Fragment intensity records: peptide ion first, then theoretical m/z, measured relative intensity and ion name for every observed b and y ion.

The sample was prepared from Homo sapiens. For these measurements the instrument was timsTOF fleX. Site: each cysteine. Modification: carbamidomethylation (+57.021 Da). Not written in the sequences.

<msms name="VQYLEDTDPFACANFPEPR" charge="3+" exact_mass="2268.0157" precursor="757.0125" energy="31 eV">
<mz_array>498.267 645.336 653.306 939.920 1208.547</mz_array>
<intensity_array>44 53 81 100 41</intensity_array>
<annotation>"y4" "y5" "y11++" "y16++" "b10"</annotation>
</msms>

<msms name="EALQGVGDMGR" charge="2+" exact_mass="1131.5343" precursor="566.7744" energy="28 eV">
<mz_array>499.251 535.229 598.320 634.298 691.319 819.378 932.462</mz_array>
<intensity_array>71 59 44 89 100 50 50</intensity_array>
<annotation>"b5" "y5" "b6" "y6" "y7" "y8" "y9"</annotation>
</msms>

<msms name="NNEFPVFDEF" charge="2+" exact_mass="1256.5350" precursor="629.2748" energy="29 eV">
<mz_array>358.136 410.156 505.204 557.224 602.257 656.293 701.325 753.345 848.394 900.414 963.421 1092.463</mz_array>
<intensity_array>55 100 54 31 51 69 51 55 26 30 32 25</intensity_array>
<annotation>"b3" "y3" "b4" "y4" "b5" "y5" "b6" "y6" "b7" "y7" "b8" "b9"</annotation>
</msms>

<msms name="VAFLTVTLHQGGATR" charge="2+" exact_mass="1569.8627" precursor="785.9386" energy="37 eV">
<mz_array>276.167 318.181 347.204 404.225 431.265 461.247 532.313 589.305 631.381 726.364 732.429 839.448 845.513 940.496 982.572 1039.564 1110.631 1140.612 1167.652 1224.674 1253.696 1396.758 1400.765 1471.802</mz_array>
<intensity_array>15 11 8 19 23 70 24 52 15 100 26 47 7 80 10 34 14 38 6 5 12 7 2 7</intensity_array>
<annotation>"y2" "b3" "y3" "y4" "b4" "y5" "b5" "y6" "b6" "y7" "b7" "y8" "b8" "y9" "b9" "y10" "b10" "y11" "b11" "b12" "y12" "b14" "y13" "y14"</annotation>
</msms>

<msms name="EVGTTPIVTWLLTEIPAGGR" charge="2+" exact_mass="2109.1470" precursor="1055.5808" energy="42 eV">
<mz_array>387.187 457.252 488.235 570.336 698.372 699.378 797.440 800.426 898.488 913.510 1026.594 1084.567 1197.651 1212.674 1310.735 1313.721</mz_array>
<intensity_array>58 94 24 58 34 43 50 75 20 100 25 45 37 48 31 39</intensity_array>
<annotation>"b4" "y5" "b5" "y6" "b7" "y7" "b8" "y8" "b9" "y9" "y10" "b10" "b11" "y11" "b12" "y12"</annotation>
</msms>